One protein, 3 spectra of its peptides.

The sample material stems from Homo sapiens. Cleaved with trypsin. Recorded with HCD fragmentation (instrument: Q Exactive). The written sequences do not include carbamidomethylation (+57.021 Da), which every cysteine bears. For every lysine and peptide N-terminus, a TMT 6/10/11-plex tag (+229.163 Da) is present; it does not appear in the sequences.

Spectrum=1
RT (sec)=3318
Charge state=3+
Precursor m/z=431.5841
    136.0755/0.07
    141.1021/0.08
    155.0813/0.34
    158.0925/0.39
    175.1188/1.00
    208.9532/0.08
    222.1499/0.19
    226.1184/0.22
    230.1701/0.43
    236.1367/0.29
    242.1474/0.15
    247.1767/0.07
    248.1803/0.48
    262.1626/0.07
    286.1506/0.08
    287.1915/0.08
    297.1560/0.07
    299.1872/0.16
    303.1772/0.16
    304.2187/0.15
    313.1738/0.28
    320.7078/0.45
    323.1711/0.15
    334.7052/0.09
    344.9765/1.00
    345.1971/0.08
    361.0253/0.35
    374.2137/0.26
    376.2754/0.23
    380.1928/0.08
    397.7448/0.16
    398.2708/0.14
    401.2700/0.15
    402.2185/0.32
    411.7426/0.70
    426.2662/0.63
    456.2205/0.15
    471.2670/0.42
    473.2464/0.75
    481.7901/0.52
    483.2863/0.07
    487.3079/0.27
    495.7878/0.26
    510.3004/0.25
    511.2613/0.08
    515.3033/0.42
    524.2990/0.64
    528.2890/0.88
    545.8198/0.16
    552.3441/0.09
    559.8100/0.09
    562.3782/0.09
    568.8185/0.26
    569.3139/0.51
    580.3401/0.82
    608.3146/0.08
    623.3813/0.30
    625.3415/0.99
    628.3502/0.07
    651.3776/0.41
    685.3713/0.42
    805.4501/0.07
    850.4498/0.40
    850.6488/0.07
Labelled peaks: 175.1188: y1, 303.1772: y3, 374.2137: y4, 471.2670: y5, 236.1367: y5++, 528.2890: y6, 625.3415: y7, 313.1738: y7++, 850.4498: y10, 287.1915: b1, 222.1499: b2++, 299.1872: b4++, 334.7052: b5++, 411.7426: b7++, 495.7878: b9++, 524.2990: b10++, 158.0925: y1-NH3, 286.1506: y3-NH3, 511.2613: y6-NH3, 608.3146: y7-NH3, 426.2662: b2-NH3, 262.1626: b3-NH3++, 580.3401: b4-NH3, 651.3776: b5-NH3, 805.4501: b7-NH3, 155.0813: int PG, 226.1184: int PGA, 297.1560: int PAGA, 323.1711: int PGAP, 380.1928: int PGAPG, 230.1701: intact tag
Call: GRPGAPGPAGAR
ID confidence: secure

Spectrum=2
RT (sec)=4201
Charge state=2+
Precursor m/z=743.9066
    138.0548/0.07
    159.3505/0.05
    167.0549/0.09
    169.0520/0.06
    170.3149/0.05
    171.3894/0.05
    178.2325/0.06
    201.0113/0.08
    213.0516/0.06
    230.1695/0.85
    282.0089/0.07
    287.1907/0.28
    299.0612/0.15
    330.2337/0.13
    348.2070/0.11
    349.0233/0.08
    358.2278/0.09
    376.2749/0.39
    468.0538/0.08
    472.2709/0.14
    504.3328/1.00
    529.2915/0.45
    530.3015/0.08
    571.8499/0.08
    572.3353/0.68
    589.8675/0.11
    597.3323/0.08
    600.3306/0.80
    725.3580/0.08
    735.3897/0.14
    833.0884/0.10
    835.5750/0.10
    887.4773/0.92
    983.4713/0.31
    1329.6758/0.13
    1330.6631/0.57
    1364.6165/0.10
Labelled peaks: 376.2749: y1, 504.3328: y3, 887.4773: y7, 287.1907: b1, 358.2278: b2, 472.2709: b3, 529.2915: b4, 600.3306: b5, 983.4713: b9, 330.2337: a2, 572.3353: a5, 735.3897: prec-NH3++, 230.1695: intact tag
Call: GANGAPGNDGAK
ID confidence: secure

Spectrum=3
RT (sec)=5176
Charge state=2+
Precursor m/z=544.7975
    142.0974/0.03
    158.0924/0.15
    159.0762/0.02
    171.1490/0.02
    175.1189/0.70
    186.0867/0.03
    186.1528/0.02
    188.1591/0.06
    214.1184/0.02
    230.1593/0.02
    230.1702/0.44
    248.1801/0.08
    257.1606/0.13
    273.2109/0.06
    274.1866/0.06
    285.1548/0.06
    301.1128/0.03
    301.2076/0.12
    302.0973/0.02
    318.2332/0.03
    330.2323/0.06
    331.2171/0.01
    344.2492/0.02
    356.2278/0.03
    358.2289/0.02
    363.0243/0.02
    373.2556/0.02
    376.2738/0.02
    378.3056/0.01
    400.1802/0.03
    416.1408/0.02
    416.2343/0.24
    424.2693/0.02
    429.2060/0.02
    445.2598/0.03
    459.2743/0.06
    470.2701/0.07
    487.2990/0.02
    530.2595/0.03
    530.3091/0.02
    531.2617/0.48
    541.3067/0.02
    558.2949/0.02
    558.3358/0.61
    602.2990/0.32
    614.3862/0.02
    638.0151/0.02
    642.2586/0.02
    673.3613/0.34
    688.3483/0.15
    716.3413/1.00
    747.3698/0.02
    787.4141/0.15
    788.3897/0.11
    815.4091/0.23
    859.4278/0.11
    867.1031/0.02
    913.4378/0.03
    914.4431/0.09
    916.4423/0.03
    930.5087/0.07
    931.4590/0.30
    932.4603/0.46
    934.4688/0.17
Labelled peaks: 175.1189: y1, 274.1866: y2, 373.2556: y3, 487.2990: y4, 558.3358: y5, 673.3613: y6, 788.3897: y7, 301.2076: b1, 416.2343: b2, 531.2617: b3, 602.2990: b4, 716.3413: b5, 815.4091: b6, 158.0924: y1-NH3, 257.1606: y2-NH3, 356.2278: y3-NH3, 470.2701: y4-NH3, 541.3067: y5-NH3, 273.2109: a1, 688.3483: a5, 787.4141: a6, 186.0867: int AN, 214.1184: int NV, 285.1548: int ANV, 301.1128: int DAN, 302.0973: int DDA, 400.1802: int DANV, 416.1408: int DDAN, 230.1702: intact tag
Call: ADDANVVR
ID confidence: secure

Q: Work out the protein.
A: Collagen alpha-1(I) chain (COL1A1, P02452).

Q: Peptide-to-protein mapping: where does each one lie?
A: GRPGAPGPAGAR (311-322), GANGAPGNDGAK (698-709), ADDANVVR (1218-1225).

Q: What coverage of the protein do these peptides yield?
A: The coverage comes to 32 of 1464 residues, or 2%.